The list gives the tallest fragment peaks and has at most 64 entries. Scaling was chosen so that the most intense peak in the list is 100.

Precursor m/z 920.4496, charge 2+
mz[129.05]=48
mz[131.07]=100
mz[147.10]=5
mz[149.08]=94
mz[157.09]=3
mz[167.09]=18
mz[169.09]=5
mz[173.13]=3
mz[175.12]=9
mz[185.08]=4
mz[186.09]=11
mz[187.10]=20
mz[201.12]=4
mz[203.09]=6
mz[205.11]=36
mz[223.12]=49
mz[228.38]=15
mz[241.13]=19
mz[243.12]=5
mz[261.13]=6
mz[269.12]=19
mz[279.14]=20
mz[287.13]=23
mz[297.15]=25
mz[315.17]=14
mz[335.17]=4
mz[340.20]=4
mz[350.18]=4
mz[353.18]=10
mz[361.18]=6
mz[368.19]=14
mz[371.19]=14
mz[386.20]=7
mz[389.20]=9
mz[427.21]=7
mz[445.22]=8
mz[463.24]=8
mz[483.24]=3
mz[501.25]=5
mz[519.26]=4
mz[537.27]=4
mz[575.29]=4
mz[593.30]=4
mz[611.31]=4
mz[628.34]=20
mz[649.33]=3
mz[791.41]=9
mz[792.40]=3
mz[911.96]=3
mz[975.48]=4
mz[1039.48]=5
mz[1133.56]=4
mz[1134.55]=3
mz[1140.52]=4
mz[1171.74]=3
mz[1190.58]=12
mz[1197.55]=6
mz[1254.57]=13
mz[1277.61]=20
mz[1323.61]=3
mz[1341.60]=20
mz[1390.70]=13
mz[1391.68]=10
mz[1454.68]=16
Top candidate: ANTVLSGGTTM[Oxidation]YPGIADR, tentative, 50%; else ANTVLSGGTTM[Oxidation]YPGLADR, tentative, 50%
Precursor neutral mass: 1838.885 Da
Interpreted peaks (first sequence): 175.12: y1 | 361.18: y3 | 628.34: y6 | 791.41: y7 | 1039.48: y9 | 1140.52: y10 | 1197.55: y11 | 1254.57: y12 | 1341.60: y13 | 1454.68: y14 | 186.09: b2 | 287.13: b3 | 386.20: b4 | 611.31: y6-NH3 | 1133.56: y11-CH4SO | 1190.58: y12-CH4SO | 1277.61: y13-CH4SO | 1323.61: y13-H2O | 1390.70: y14-CH4SO | 269.12: b3-H2O | 368.19: b4-H2O | 297.15: int. NTV-H2O | 315.17: int. NTV

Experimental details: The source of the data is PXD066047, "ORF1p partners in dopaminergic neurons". Species listed for the study: Homo sapiens and Mus musculus. Sample conditions: material: differentiated dopaminergic neurons. Cleaved with trypsin. Instrument: Orbitrap Exploris 480 (fragmentation by HCD).